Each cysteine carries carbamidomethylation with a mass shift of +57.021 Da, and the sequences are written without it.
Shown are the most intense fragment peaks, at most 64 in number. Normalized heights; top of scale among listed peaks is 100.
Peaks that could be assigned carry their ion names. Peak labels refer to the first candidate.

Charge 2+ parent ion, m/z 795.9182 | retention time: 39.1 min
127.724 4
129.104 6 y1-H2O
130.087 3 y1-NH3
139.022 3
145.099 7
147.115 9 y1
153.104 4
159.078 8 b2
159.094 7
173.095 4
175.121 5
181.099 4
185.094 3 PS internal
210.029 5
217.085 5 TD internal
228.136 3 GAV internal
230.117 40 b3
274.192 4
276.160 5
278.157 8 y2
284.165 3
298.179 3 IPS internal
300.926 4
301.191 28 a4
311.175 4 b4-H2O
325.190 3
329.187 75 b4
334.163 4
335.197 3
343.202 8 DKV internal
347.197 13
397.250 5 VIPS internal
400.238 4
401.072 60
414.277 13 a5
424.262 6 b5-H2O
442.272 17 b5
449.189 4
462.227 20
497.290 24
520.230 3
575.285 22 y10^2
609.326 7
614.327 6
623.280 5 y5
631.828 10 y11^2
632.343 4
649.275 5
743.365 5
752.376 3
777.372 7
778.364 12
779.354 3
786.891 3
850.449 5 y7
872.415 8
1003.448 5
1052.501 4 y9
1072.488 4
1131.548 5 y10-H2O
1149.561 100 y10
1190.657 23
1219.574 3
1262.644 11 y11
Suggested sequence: TGAVIPSDKVTDEMK
Match confidence: 99%
Lower-ranked matches: n/a
Modifications: none; Precursor mass error: +15.6 ppm; Matched intensity: 58%; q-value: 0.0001; Source protein: Lipoteichoic acid synthase (ltaSB, A0A1D2LX46); Observed mass: 1589.822 Da; Order taken from the database: T1-G2, S7-D8, K9-V10, T11-E13

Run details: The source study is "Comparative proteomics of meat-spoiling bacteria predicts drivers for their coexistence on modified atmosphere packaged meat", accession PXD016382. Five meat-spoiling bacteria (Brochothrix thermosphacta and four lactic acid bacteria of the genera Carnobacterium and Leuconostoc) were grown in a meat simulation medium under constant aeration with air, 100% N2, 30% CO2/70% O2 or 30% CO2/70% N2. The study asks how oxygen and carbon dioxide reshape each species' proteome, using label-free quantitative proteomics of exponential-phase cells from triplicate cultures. Conditions of this sample: material: bacterial cells; medium: meat simulation medium; time: exponential growth phase. The peptides come from proteins digested with trypsin. For these measurements the instrument was Q Exactive HF-X and fragmentation was done by HCD.